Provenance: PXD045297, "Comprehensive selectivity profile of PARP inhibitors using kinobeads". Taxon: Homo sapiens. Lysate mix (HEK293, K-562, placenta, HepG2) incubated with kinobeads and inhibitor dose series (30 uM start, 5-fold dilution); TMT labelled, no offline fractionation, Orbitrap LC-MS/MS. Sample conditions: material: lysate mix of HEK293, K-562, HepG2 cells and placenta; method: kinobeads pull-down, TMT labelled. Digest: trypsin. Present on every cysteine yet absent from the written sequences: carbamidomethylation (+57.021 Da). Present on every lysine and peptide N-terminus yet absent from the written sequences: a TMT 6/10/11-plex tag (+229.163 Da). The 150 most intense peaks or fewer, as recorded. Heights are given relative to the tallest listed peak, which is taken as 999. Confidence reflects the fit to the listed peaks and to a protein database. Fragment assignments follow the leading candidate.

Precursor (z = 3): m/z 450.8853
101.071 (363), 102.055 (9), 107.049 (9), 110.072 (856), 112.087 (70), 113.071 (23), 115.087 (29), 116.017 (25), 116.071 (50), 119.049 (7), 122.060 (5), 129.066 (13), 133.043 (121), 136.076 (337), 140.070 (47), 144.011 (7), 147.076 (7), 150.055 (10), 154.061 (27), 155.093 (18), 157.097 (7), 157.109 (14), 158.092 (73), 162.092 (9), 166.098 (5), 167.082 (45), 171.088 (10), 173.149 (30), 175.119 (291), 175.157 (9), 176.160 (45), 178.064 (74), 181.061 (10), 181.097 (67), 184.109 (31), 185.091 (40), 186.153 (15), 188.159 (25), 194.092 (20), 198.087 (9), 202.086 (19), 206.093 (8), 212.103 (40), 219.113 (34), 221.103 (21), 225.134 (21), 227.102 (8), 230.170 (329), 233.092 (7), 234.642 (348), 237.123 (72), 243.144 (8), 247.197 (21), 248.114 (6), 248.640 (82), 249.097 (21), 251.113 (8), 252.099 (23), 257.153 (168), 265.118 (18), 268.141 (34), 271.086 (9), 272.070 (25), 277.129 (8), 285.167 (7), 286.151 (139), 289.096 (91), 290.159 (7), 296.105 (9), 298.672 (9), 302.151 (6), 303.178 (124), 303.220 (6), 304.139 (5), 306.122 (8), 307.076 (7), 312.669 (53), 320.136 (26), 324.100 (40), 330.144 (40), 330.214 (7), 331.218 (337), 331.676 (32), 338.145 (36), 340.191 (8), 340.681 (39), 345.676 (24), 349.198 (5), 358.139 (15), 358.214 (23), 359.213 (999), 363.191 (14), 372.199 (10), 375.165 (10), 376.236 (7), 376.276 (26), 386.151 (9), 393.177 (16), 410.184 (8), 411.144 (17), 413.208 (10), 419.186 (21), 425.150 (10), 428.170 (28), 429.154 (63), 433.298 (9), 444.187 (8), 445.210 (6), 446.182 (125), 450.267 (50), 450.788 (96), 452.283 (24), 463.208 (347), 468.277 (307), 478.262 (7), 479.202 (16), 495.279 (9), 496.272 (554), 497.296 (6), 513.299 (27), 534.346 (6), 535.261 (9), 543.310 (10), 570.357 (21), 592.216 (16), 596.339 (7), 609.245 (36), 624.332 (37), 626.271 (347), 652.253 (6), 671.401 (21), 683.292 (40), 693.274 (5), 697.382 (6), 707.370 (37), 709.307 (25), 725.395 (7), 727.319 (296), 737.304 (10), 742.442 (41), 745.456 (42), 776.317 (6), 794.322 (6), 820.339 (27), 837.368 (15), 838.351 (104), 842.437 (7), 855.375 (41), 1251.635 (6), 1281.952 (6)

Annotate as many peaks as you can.
101.071: Q immonium
102.055: E immonium
110.072: H immonium
112.087: R-NH3 immonium
133.043: C(cam) immonium
136.076: Y immonium
157.109: y1-H2O
158.092: y1-NH3
175.119: y1
230.170: whole tag
237.123: int. TY-CO
248.640: b2 2+
265.118: int. TY
285.167: y2-H2O
286.151: y2-NH3
289.096: int. CQ
296.105: int. YC-CO
303.178: y2
312.669: b3 2+
324.100: int. YC
331.218: a1
359.213: b1
363.191: b4 2+
375.165: int. QTY-H2O
393.177: int. QTY
419.186: y6-H2O 2+
425.150: int. TYC
445.210: precursor-NH3 3+
446.182: y3-NH3
463.208: y3
468.277: a2
478.262: b2-H2O
496.272: b2
596.339: a3
609.245: y4-NH3
624.332: b3
626.271: y4
707.370: b4-H2O
709.307: y5-H2O
727.319: y5
837.368: y6-H2O
838.351: y6-NH3
855.375: y6

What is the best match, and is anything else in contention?
#1 EHQTYCQR, probability 0.99

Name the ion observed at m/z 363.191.
m/z 363.191 is due to b4 2+, that is, the first 4 residues (EHQT), charge 2+.

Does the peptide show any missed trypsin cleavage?
Zero missed sites.